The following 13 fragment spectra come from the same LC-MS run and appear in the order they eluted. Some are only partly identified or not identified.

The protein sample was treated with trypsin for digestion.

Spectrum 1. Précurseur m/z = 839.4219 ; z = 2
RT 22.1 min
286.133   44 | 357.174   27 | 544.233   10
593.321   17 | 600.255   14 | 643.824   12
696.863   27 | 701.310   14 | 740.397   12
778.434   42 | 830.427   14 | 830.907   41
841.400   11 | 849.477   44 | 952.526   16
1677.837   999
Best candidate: (cam)-VEAENGATAGKFDLAK
Reliability: 0.35
Runners-up: other (confidence 0.65)
Annotation: 286.13 [b(2)], 357.17 [b(3)], 593.32 [y(5)], 600.26 [b(5)], 696.86 [y(14)(2+)], 778.43 [y(7)], 830.43 [parent-H2O(2+)], 830.91 [parent-NH3(2+)], 849.48 [y(8)], 1677.84 [parent]

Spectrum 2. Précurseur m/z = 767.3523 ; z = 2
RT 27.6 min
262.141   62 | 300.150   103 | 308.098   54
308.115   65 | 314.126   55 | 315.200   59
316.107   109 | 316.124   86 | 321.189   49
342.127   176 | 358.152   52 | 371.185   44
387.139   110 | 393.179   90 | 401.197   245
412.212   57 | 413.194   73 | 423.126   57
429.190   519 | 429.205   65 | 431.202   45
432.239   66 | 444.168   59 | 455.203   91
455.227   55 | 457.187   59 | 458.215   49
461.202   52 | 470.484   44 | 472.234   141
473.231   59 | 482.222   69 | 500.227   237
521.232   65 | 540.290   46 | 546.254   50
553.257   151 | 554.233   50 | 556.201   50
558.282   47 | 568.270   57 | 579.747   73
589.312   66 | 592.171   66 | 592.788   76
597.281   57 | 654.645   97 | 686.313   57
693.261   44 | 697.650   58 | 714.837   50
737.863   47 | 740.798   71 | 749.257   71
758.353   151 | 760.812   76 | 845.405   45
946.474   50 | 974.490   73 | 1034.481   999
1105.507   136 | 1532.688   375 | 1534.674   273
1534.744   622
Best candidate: AEDLAPSETVQMDK
Reliability: 0.90
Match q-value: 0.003 | Specificity: one end was not made by the enzyme
Annotation: 262.14 [y(2)], 300.15 [internal DLA], 316.11 [b(3)], 393.18 [y(3)], 401.20 [a(4)], 429.19 [internal EDLA], 429.21 [b(4)], 472.23 [a(5)], 482.22 [b(5)-H2O], 500.23 [b(5)], 521.23 [y(4)], 553.26 [y(10)(2+)], 597.28 [b(6)], 758.35 [parent-H2O(2+)], 1034.48 [y(9)], 1105.51 [y(10)]

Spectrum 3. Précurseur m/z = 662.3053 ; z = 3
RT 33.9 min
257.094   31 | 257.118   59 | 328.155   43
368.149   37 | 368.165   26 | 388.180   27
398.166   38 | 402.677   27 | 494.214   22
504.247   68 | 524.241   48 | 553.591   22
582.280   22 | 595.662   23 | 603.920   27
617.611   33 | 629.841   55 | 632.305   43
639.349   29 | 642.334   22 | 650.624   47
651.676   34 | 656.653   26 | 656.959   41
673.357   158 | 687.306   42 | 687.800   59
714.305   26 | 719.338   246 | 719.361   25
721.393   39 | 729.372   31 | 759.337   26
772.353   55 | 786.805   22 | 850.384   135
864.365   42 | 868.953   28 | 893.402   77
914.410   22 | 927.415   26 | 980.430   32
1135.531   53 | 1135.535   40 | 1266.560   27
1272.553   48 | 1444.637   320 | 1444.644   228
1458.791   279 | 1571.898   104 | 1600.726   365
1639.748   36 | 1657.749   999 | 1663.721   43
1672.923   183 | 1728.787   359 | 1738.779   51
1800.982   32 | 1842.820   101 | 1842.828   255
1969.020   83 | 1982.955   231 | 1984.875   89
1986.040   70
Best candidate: unidentified

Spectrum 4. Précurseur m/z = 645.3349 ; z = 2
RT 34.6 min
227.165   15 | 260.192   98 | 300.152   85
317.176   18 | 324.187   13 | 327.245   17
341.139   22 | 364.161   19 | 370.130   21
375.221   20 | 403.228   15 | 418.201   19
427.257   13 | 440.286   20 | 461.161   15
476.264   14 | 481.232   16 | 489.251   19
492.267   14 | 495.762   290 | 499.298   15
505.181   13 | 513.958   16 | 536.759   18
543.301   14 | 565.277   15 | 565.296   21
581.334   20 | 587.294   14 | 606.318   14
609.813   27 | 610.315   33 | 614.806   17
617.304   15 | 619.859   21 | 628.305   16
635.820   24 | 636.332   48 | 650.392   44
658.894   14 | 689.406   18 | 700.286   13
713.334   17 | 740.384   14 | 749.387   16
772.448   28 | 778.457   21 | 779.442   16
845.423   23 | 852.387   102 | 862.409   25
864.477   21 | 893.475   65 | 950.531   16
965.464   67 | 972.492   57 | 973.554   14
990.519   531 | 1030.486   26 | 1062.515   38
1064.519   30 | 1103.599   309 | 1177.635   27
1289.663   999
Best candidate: ADLPDQFKDLK
Reliability: 0.99
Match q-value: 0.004 | Specificity: one end was not made by the enzyme
Annotation: 260.19 [y(2)], 300.15 [b(3)], 317.18 [y(5)-NH3(2+)], 375.22 [y(3)], 495.76 [y(8)(2+)], 543.30 [y(9)-H2O(2+)], 609.81 [y(10)(2+)], 610.32 [y(10)(2+)+i], 636.33 [parent-H2O(2+)], 650.39 [y(5)], 778.46 [y(6)], 893.48 [y(7)], 972.49 [y(8)-H2O], 990.52 [y(8)], 1030.49 [b(9)], 1103.60 [y(9)], 1289.66 [parent]

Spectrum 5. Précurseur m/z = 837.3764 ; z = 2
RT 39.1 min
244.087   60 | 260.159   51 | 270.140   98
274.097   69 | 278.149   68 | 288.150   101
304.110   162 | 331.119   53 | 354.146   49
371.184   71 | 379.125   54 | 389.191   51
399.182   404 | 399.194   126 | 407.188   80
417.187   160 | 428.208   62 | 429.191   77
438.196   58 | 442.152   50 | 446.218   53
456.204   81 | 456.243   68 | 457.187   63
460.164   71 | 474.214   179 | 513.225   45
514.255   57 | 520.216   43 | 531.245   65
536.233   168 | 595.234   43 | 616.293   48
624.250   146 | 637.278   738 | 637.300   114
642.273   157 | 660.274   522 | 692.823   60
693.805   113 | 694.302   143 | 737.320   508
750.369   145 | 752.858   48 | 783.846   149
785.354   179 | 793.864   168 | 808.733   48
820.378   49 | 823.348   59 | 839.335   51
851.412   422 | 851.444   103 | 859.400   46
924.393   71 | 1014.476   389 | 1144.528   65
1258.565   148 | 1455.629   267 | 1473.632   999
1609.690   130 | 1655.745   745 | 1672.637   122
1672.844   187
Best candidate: unassigned

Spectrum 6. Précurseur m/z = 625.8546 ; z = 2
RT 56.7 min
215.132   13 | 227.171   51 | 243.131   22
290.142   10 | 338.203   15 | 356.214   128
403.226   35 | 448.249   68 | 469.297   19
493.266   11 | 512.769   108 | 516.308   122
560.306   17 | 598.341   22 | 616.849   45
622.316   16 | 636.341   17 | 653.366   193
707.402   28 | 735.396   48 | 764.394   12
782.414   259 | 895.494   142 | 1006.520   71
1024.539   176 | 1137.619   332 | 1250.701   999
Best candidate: no confident match

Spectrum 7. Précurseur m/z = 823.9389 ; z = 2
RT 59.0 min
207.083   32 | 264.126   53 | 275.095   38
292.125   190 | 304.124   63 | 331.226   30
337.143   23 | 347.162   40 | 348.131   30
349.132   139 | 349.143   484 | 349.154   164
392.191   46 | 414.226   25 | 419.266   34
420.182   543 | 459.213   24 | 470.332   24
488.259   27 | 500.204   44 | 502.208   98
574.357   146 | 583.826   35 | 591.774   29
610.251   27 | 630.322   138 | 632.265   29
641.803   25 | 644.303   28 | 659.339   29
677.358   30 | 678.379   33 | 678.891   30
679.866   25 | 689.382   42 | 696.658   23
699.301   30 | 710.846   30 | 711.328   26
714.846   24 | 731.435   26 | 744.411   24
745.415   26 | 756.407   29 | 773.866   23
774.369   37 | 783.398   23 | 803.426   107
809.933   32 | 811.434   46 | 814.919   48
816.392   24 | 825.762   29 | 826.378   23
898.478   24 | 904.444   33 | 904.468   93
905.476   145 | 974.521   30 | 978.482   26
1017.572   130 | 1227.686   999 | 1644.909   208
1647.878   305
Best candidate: (cam)-SFGAPLITNDGVSIAK
Reliability: 0.75
Runners-up: other (confidence 0.25)
Annotation: 292.13 [b(2)], 349.15 [b(3)], 392.19 [a(4)], 420.18 [b(4)], 574.36 [y(6)], 630.32 [b(6)], 678.38 [y(14)(2+)], 689.38 [y(7)], 803.43 [y(8)], 904.47 [y(9)], 1017.57 [y(10)], 1227.69 [y(12)]

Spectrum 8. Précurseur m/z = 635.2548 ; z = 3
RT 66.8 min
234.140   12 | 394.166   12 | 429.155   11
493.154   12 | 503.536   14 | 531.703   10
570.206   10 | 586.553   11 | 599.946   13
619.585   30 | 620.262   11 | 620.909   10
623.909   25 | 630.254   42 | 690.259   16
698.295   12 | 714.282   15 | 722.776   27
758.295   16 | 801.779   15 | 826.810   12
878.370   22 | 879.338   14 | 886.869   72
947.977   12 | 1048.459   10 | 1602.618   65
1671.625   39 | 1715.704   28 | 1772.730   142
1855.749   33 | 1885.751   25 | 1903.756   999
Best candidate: MGLSAPFDTFTGDYESK with a calcium ion in place of two protons (+37.947 Da) (unlocalised)
Reliability: 0.40
Runners-up: other (confidence 0.60)
Annotation: 234.14 [y(2)], 698.30 [y(6)], 722.78 [y(12)(2+)], 758.30 [y(13)(2+)], 886.87 [y(16)(2+)], 1602.62 [y(14)], 1715.70 [y(15)], 1772.73 [y(16)], 1903.76 [parent]

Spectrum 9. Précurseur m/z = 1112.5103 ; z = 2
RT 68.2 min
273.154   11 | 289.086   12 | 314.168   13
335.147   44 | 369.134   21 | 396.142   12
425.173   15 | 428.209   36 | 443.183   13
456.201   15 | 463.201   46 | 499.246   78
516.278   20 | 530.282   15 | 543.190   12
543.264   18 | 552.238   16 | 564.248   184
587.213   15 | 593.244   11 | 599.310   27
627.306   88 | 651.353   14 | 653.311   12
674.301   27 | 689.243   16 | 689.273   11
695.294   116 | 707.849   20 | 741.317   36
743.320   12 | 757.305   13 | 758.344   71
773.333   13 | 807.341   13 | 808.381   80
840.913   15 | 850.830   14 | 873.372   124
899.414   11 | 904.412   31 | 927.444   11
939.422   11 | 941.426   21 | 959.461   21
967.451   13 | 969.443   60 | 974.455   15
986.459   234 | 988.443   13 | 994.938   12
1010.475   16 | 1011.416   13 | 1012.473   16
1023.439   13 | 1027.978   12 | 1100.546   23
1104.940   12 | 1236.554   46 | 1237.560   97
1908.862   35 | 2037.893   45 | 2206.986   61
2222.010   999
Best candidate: AIENAQMDIPEAMLMTQC(cam)R via the M+2 peak
Reliability: 0.99
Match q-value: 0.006
Annotation: 314.17 [b(3)], 335.15 [y(2)], 428.21 [b(4)], 443.18 [internal ENAQ], 463.20 [y(3)], 499.25 [b(5)], 564.25 [y(4)], 599.31 [a(6)], 627.31 [b(6)], 695.29 [y(5)], 741.32 [b(7)-NH3], 758.34 [b(7)], 808.38 [y(6)], 873.37 [b(8)], 939.42 [y(7)], 969.44 [b(9)-NH3], 986.46 [b(9)], 1010.48 [y(8)], 1236.55 [y(10)], 1237.56 [y(10)+i], 1908.86 [y(16)], 2037.89 [y(17)]

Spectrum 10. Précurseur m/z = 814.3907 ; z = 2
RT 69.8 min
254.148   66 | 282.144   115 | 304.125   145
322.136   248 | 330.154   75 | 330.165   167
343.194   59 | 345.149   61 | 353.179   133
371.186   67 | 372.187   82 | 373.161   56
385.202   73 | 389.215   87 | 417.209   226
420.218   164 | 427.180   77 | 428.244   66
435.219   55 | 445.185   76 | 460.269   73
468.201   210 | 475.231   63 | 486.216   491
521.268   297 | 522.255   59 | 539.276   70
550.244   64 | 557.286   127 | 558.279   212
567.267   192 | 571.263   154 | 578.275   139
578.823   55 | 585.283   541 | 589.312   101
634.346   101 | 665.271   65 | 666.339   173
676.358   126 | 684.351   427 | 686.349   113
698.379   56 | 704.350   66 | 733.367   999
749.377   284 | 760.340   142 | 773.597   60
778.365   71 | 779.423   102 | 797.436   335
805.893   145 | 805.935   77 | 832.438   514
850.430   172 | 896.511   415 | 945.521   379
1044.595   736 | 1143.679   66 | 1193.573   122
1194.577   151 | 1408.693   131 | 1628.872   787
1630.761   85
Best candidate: GYTIDDLTDITWSK
Reliability: 0.50
Runners-up: GYTLDDLTDITWSK (confidence 0.50)
Mass alone cannot separate the I and L versions.
Annotation (best match): 304.13 [b(3)-H2O], 322.14 [b(3)], 330.17 [internal TID], 417.21 [b(4)-H2O], 420.22 [y(3)], 435.22 [b(4)], 521.27 [y(4)], 522.26 [a(5)], 550.24 [b(5)], 634.35 [y(5)], 665.27 [b(6)], 704.35 [y(12)(2+)], 749.38 [y(6)], 760.34 [b(7)-H2O], 778.37 [b(7)], 805.89 [parent-NH3(2+)], 850.43 [y(7)], 1193.57 [y(10)], 1194.58 [y(10)+i]

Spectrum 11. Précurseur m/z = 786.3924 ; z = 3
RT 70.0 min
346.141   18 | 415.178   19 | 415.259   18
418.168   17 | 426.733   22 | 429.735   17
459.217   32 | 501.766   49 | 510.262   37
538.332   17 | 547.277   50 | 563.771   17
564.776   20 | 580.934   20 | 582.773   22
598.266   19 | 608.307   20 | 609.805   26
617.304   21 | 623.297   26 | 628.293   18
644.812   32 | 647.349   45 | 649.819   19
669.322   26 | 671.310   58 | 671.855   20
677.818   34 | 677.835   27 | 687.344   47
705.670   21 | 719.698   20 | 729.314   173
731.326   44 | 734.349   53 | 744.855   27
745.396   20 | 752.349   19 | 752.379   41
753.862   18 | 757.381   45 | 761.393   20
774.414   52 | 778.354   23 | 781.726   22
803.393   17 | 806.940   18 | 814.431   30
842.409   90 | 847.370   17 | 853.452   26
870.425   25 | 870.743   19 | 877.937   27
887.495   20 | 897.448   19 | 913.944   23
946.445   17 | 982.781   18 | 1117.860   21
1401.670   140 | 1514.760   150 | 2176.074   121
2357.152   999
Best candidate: VGFDKVQIDPMGNILGYM(ox)GTGK via the M+1 peak
Reliability: 0.90
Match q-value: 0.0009
Annotation: 501.77 [b(9)(2+)], 547.28 [b(5)], 563.77 [y(11)(2+)], 669.32 [y(13)-NH3(2+)], 677.84 [y(13)(2+)], 729.31 [y(7)], 757.38 [b(7)-NH3], 774.41 [b(7)], 814.43 [b(15)(2+)], 842.41 [y(8)], 887.50 [b(8)], 1401.67 [b(13)], 1514.76 [b(14)]

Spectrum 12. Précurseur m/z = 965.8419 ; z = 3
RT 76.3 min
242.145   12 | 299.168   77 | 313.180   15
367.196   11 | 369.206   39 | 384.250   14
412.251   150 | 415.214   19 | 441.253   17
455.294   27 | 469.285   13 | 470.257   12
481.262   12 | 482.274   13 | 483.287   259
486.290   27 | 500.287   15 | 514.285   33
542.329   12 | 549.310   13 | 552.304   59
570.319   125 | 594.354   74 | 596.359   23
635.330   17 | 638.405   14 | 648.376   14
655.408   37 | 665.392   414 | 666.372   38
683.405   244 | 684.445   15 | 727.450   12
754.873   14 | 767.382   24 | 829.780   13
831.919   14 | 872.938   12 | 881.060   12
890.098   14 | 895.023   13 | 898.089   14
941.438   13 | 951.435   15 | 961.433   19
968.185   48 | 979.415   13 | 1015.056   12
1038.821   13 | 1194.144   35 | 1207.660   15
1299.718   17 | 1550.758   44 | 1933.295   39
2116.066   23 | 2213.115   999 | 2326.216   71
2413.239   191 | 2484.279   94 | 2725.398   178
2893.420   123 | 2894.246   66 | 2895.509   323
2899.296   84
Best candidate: AVQLASLPPAGDILPNKTPC(cam)YITGWGR
Reliability: 0.90
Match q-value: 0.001 | Specificity: one end was not made by the enzyme
Annotation: 299.17 [b(3)], 412.25 [b(4)], 455.29 [a(5)], 483.29 [b(5)], 542.33 [a(6)], 552.30 [b(6)-H2O], 570.32 [b(6)], 655.41 [a(7)], 665.39 [b(7)-H2O], 666.37 [b(7)-NH3], 683.41 [b(7)], 831.92 [y(14)(2+)], 2116.07 [y(19)], 2213.12 [y(20)], 2326.22 [y(21)], 2413.24 [y(22)], 2484.28 [y(23)], 2725.40 [y(25)], 2895.51 [parent]

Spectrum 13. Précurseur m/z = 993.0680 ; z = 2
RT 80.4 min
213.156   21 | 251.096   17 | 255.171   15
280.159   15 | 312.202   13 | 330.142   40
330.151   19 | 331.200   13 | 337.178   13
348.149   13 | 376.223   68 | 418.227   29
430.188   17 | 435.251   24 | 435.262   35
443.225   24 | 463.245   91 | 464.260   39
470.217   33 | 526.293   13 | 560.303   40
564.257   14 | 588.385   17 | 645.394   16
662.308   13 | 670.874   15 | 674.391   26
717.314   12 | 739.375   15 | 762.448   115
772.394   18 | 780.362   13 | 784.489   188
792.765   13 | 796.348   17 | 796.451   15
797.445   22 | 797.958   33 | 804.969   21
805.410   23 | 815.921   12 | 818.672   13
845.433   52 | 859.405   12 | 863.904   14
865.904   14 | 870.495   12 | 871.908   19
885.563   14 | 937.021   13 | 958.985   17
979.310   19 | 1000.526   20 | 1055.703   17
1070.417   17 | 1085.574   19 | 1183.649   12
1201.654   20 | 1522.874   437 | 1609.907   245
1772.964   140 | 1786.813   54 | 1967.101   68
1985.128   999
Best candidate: LVYSPLN(deam)GSGLVPVTQVLK
Reliability: 0.65
Runners-up: other (confidence 0.35)
Annotation: 213.16 [b(2)], 376.22 [b(3)], 463.25 [b(4)], 560.30 [b(5)], 784.49 [y(7)], 796.45 [y(16)-H2O(2+)], 845.43 [b(8)], 1201.65 [b(12)], 1522.87 [y(15)], 1609.91 [y(16)], 1772.96 [y(17)], 1985.13 [parent]